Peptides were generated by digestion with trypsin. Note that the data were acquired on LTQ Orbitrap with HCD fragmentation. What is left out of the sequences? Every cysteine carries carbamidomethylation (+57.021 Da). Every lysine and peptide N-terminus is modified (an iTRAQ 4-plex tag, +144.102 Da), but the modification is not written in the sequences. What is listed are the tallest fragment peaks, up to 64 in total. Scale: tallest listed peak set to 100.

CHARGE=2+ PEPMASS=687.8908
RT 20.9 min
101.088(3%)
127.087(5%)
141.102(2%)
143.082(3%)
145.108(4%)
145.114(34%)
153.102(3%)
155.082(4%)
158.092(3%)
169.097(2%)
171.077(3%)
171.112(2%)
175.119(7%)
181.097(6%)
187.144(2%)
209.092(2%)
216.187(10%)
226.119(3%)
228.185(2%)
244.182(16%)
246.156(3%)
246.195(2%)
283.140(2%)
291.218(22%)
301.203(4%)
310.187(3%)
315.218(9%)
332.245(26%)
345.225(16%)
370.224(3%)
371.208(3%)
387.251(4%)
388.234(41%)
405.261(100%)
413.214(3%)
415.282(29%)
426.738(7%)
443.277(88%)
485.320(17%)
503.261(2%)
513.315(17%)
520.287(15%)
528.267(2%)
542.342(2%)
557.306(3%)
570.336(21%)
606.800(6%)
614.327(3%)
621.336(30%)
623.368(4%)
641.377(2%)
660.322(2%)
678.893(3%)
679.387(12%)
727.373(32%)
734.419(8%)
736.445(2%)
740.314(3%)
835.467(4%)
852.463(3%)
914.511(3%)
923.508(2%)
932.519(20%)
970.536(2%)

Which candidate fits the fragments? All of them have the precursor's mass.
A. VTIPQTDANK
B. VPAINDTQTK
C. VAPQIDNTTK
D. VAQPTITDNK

Pick D, VAQPTITDNK.

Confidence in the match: high, 99%
Marked peaks: 291.22 = y1; 405.26 = y2; 520.29 = y3; 621.34 = y4; 734.42 = y5; 835.47 = y6; 932.52 = y7; 244.18 = b1; 315.22 = b2; 443.28 = b3; 641.38 = b5; 970.54 = b8; 387.25 = y2-H2O; 388.23 = y2-NH3; 503.26 = y3-NH3; 914.51 = y7-H2O; 557.31 = y9-H2O 2+; 623.37 = b5-H2O; 736.45 = b6-H2O; 216.19 = a1; 415.28 = a3; 678.89 = prec-H2O 2+; 679.39 = prec-NH3 2+; 226.12 = int(QP); 528.27 = int(PTITD)